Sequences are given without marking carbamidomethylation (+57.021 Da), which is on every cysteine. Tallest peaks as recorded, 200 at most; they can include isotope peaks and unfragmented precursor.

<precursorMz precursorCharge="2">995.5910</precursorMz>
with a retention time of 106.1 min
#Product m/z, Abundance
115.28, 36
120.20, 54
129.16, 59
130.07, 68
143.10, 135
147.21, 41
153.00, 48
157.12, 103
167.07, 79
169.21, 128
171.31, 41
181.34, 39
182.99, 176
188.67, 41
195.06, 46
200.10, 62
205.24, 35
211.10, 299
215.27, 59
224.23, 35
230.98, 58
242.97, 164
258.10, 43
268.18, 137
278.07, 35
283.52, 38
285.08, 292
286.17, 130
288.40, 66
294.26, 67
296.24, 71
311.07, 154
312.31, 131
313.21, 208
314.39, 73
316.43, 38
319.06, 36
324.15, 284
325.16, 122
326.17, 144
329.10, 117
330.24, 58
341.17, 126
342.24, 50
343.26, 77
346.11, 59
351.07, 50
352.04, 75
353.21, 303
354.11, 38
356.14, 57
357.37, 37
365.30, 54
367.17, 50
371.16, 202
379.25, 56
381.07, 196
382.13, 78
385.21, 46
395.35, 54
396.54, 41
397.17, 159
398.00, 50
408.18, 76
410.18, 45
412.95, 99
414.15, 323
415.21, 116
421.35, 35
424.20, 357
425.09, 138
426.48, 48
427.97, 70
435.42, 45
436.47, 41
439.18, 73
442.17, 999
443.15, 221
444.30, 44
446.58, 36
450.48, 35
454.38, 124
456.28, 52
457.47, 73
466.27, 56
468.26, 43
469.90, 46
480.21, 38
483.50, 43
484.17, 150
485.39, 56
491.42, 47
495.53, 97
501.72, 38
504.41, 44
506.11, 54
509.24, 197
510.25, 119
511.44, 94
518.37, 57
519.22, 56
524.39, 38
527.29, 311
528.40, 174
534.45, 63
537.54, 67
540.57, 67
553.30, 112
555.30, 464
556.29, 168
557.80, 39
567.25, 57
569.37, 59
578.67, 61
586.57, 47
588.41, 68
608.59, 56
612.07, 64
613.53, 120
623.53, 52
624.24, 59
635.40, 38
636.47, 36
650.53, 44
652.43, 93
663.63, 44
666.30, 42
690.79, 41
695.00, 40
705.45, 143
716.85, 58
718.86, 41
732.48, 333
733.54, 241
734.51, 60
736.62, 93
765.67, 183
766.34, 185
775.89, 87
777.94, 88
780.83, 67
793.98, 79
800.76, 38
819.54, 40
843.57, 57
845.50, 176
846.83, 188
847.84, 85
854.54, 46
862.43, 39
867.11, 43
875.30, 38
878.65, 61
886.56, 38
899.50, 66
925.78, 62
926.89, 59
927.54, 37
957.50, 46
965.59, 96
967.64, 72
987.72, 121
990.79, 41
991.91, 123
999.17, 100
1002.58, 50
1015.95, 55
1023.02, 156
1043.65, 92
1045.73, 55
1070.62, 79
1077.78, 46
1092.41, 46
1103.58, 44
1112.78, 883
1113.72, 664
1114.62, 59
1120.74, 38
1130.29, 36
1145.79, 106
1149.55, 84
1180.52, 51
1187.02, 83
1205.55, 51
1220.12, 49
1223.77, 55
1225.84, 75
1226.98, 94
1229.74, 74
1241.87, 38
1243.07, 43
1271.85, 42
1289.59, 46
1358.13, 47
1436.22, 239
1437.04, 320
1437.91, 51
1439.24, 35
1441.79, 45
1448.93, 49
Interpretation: AAGIEIPIIPGILPVQNFK - almost certain
Mods: none
Monoisotopic mass: 1989.1663 Da
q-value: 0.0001
Measured neutral mass: 1989.167 Da
Order not fixed by the main ion series: P10-I12, V15-Q16
What each peak is: 147.21: y1, 294.26: y2, 408.18: y3, 635.40: y5, 732.48: y6, 845.50: y7, 1112.78: y10, 1225.84: y11, 613.53: y11^2+, 143.10: b2, 200.10: b3, 313.21: b4, 442.17: b5, 555.30: b6, 652.43: b7, 765.67: b8, 878.65: b9, 1145.79: b12, 424.20: b5-H2O, 1437.04: b15-H2O, 527.29: a6, 120.20: immonium F, 425.09: b5-H2O isotope, 443.15: b5 isotope, 556.29: b6 isotope, 1113.72: y10 isotope, 1437.91: b15-H2O isotope

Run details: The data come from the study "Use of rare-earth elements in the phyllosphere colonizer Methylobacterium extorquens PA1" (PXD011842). Organism: Methylorubrum extorquens PA1. Protease used: trypsin. The spectra come from Orbitrap Fusion, and fragmentation was by HCD. Fragment tolerance: 0.5 m/z.